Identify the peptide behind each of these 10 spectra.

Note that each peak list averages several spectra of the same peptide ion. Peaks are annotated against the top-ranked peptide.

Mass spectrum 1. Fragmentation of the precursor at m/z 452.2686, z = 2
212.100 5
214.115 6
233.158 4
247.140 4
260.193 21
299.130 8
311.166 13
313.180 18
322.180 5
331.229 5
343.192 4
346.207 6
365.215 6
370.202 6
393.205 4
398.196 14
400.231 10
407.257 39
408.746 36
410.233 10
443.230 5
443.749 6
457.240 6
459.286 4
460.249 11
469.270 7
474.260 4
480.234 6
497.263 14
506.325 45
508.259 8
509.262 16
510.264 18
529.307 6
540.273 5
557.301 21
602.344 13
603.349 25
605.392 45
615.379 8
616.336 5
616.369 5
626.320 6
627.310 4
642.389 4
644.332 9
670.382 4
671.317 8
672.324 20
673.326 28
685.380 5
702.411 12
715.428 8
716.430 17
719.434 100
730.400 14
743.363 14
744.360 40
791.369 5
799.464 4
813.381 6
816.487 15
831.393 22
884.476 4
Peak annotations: 260.193 (y2 +LK), 407.257 (y3 +F), 506.325 (y4 +V), 605.392 (y5 +V), 719.434 (y6 +N), 816.487 (y7 +P), 408.746 (y7 2+), 299.130 (b3 +SPN), 398.196 (b4 +V), 497.263 (b5 +V), 644.332 (b6 +F), 702.411 (y6-NH3), 799.464 (y7-NH3), 400.231 (y7-NH3 2+), 480.234 (b5-NH3), 626.320 (b6-H2O), 370.202 (a4), 469.270 (a5), 616.336 (a6), 443.749 (parent-NH3 2+), 212.100 (int PN), 214.115 (int NV), 247.140 (int VF), 311.166 (int PNV), 313.180 (int NVV), 346.207 (int VVF), 410.233 (int PNVV), 459.286 (int VVFL), 460.249 (int NVVF), 557.301 (int PNVVF), 670.382 (int PNVVFL)
Proposed peptides: {"SPNVVFLK": "99%"}
PTMs: none
Elemental formula: C43H70N10O11
Explained intensity: 60%
Bonds covered: 6 of 7

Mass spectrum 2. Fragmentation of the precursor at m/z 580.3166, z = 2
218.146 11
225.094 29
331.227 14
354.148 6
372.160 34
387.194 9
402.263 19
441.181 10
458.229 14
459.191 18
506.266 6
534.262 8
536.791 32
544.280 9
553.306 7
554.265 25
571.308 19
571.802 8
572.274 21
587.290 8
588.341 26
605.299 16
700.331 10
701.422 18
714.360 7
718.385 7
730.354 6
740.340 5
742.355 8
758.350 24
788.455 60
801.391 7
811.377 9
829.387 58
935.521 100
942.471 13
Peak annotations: 218.146 (y2 +AK), 331.227 (y3 +L), 402.263 (y4 +A), 588.341 (y5 +W), 701.422 (y6 +I), 788.455 (y7 +S), 935.521 (y8 +F), 536.791 (y9 2+ +H), 225.094 (b2 +SH), 372.160 (b3 +F), 459.191 (b4 +S), 572.274 (b5 +I), 758.350 (b6 +W), 829.387 (b7 +A), 942.471 (b8 +L), 354.148 (b3-H2O), 441.181 (b4-H2O), 554.265 (b5-H2O), 740.340 (b6-H2O), 811.377 (b7-H2O), 544.280 (a5), 730.354 (a6), 801.391 (a7), 571.308 (parent-H2O 2+), 387.194 (int SIW), 458.229 (int SIWA), 534.262 (int FSIW), 571.802 (parent-H2O 2+ isotope)
Proposed peptides: {"SHFSIWALAK": "99%"}
PTMs: none
Elemental formula: C56H82N14O13
Explained intensity: 90%
Bonds covered: 8 of 9

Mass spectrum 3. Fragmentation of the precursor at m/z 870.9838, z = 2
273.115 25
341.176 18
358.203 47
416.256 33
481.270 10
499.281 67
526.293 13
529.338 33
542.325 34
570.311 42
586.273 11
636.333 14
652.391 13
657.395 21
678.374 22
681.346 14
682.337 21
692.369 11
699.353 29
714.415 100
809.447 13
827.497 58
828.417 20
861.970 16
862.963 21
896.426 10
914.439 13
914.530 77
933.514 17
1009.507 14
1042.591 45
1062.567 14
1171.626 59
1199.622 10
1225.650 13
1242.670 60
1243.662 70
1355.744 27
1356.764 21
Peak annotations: 416.256 (y3 +LQR), 529.338 (y4 +I), 657.395 (y5 +Q), 714.415 (y6 +G), 827.497 (y7 +L), 914.530 (y8 +S), 1042.591 (y9 +Q), 1171.626 (y10 +E), 1242.670 (y11 +A), 1355.744 (y12 +I), 678.374 (y12 2+), 273.115 (b3 +SAN), 499.281 (b5 +II), 570.311 (b6 +A), 699.353 (b7 +E), 914.439 (b9 +QS), 481.270 (b5-H2O), 681.346 (b7-H2O), 682.337 (b7-NH3), 896.426 (b9-H2O), 1009.507 (b10-H2O), 542.325 (a6), 861.970 (parent-H2O 2+), 1243.662 (y11 isotope), 1356.764 (y12 isotope)
Proposed peptides: {"SANIIAEQSLGQILQR": "99%"}
PTMs: none
Elemental formula: C74H129N23O25
Explained intensity: 80%
Bonds covered: 11 of 15

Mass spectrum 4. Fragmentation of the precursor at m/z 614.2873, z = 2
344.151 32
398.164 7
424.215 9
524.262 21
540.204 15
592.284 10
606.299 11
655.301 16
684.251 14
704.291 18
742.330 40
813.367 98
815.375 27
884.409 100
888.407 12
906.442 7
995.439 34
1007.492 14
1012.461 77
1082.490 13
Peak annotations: 524.262 (y4), 655.301 (y5 +M), 742.330 (y6 +S), 813.367 (y7 +A), 884.409 (y8 +A), 1012.461 (y9 +Q), 344.151 (b3 +SQQ), 704.291 (b7), 995.439 (y9-NH3), 398.164 (b4-NH3)
Proposed peptides: {"SQQAASMTEFK": "99%"}
PTMs: none
Elemental formula: C51H82N14O19S
Explained intensity: 77%
Bonds covered: 6 of 10

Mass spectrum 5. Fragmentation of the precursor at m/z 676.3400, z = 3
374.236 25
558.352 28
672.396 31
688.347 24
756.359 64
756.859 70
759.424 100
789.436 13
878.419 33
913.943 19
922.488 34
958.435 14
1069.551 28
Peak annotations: 374.236 (y4), 558.352 (y6 +AL), 672.396 (y7 +N), 759.424 (y8 +S), 922.488 (y9 +Y), 1069.551 (y10 +F), 756.359 (y14 2+), 878.419 (y16 2+ +PF), 913.943 (y17 2+ +A), 958.435 (b9), 756.859 (y14 2+ isotope)
Proposed peptides: {"SLAPFPQGC(+57.02)FYSNALGGLK": "99%"}
PTMs: carbamidomethylation on C9
Elemental formula: C93H139N23O26S
Explained intensity: 92%
Bonds covered: 9 of 18

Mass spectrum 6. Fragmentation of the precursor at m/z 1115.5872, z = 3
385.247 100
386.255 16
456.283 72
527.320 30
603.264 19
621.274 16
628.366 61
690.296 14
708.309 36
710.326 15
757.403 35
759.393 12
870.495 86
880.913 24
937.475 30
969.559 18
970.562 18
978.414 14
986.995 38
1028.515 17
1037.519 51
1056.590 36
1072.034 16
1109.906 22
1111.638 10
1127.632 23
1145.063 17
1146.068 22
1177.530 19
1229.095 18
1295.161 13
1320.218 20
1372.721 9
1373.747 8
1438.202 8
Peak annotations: 385.247 (y3 +PLR), 456.283 (y4 +A), 527.320 (y5 +A), 628.366 (y6 +T), 757.403 (y7 +E), 870.495 (y8 +L), 969.559 (y9 +V), 1056.590 (y10 +S), 1127.632 (y11 +A), 1372.721 (y14 +TSG), 621.274 (b6), 708.309 (b7 +S), 1177.530 (b12), 603.264 (b6-H2O), 690.296 (b7-H2O), 1109.906 (parent-NH3 3+), 386.255 (y3 isotope), 970.562 (y9 isotope)
Proposed peptides: {"SIEGSFSPGDTVLIIEDLVTSGASVLETAAPLR": "90%"}
PTMs: none
Elemental formula: C147H242N36O52
Explained intensity: 66%
Bonds covered: 13 of 32

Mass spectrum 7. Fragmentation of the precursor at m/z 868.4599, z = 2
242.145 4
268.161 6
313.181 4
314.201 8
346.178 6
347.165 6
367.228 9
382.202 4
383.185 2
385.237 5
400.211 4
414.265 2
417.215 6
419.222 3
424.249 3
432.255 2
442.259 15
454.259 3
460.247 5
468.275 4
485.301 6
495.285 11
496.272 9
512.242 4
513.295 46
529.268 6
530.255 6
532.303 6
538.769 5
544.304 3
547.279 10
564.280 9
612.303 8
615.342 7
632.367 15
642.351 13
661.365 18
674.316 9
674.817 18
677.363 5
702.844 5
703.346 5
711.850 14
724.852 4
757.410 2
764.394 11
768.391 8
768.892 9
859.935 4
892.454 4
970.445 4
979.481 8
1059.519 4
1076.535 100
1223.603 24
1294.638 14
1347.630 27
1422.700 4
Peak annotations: 346.178 (y4), 417.215 (y5 +A), 564.280 (y6 +F), 677.363 (y7 +L), 764.394 (y8 +S), 892.454 (y9 +Q), 979.481 (y10 +S), 1076.535 (y11 +P), 538.769 (y11 2+), 1223.603 (y12 +F), 612.303 (y12 2+), 1294.638 (y13 +A), 1422.700 (y14 +Q), 711.850 (y14 2+), 768.391 (y15 2+ +I), 314.201 (b3 +SLI), 442.259 (b4 +Q), 513.295 (b5 +A), 757.410 (b7 +FP), 530.255 (y11-NH3 2+), 702.844 (y14-H2O 2+), 424.249 (b4-H2O), 495.285 (b5-H2O), 496.272 (b5-NH3), 642.351 (b6-H2O), 414.265 (a4), 485.301 (a5), 859.935 (parent-NH3 2+), 242.145 (int IQ), 313.181 (int IQA), 347.165 (int QAF), 419.222 (int SLFA), 460.247 (int IQAF), 703.346 (y14-H2O 2+ isotope), 768.892 (y15 2+ isotope)
Proposed peptides: {"SLIQAFPSQSLFAGGGR": "99%"}
PTMs: none
Elemental formula: C78H122N22O23
Explained intensity: 70%
Bonds covered: 12 of 16

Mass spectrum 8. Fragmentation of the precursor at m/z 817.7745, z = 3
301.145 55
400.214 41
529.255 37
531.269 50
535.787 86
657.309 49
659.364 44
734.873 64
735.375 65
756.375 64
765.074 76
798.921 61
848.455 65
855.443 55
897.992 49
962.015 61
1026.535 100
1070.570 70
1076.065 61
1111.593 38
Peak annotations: 531.269 (y5), 659.364 (y6 +K), 1070.570 (y10), 535.787 (y10 2+), 734.873 (y14 2+), 798.921 (y15 2+ +K), 848.455 (y16 2+ +V), 897.992 (y17 2+ +V), 962.015 (y18 2+ +Q), 1026.535 (y19 2+ +E), 1076.065 (y20 2+ +V), 1111.593 (y21 2+ +A), 765.074 (y22 3+ +A), 301.145 (b4), 400.214 (b5 +V), 529.255 (b6 +E), 657.309 (b7 +Q), 756.375 (b8 +V), 855.443 (b9 +V), 735.375 (y14 2+ isotope)
Proposed peptides: {"SAAAVEQVVKPETAPSNIKPESAK": "90%"}
PTMs: none
Elemental formula: C106H179N29O37
Explained intensity: 100%
Bonds covered: 12 of 23

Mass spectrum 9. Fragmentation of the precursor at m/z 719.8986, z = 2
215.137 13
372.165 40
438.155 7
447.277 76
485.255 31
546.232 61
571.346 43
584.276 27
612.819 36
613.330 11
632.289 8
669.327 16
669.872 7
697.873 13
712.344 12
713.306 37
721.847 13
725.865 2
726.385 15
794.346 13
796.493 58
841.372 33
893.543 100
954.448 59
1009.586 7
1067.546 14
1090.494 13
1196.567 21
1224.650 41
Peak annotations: 571.346 (y5), 796.493 (y7 +PK), 893.543 (y8 +P), 447.277 (y8 2+), 1224.650 (y11 +ESD), 612.819 (y11 2+), 215.137 (b2 +TI), 546.232 (b5 +ESD), 613.330 (y11 2+ isotope)
Proposed peptides: {"TIESDPPKPIVSR": "90%"}
PTMs: none
Elemental formula: C63H107N17O21
Explained intensity: 53%
Bonds covered: 4 of 12

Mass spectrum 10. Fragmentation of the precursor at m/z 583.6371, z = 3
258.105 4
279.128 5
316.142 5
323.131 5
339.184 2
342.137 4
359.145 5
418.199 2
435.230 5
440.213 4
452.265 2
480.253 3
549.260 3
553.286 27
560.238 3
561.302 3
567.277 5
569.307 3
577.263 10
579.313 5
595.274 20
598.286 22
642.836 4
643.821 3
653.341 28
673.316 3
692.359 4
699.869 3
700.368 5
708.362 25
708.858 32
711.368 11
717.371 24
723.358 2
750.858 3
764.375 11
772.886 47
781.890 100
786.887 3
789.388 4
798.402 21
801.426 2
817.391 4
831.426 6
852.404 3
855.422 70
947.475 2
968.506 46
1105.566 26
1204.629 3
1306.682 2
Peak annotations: 279.128 (y2 +PY), 435.230 (y3 +R), 598.286 (y4 +Y), 711.368 (y5 +I), 798.402 (y6 +S), 855.422 (y7 +G), 968.506 (y8 +L), 1105.566 (y9 +H), 553.286 (y9 2+), 1204.629 (y10 +V), 653.341 (y11 2+ +T), 717.371 (y12 2+ +Q), 781.890 (y13 2+ +E), 831.426 (y14 2+ +V), 316.142 (b3 +SVE), 418.199 (y3-NH3), 708.362 (y12-H2O 2+), 708.858 (y12-NH3 2+), 772.886 (y13-H2O 2+), 258.105 (int EQ), 359.145 (int EQT)
Proposed peptides: {"SVEQTVHLGSIYRPY": "99%"}
PTMs: none
Elemental formula: C79H121N21O24
Explained intensity: 80%
Bonds covered: 13 of 14

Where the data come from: The origin of the sample is Zea mays. Fragmentation mode: CID.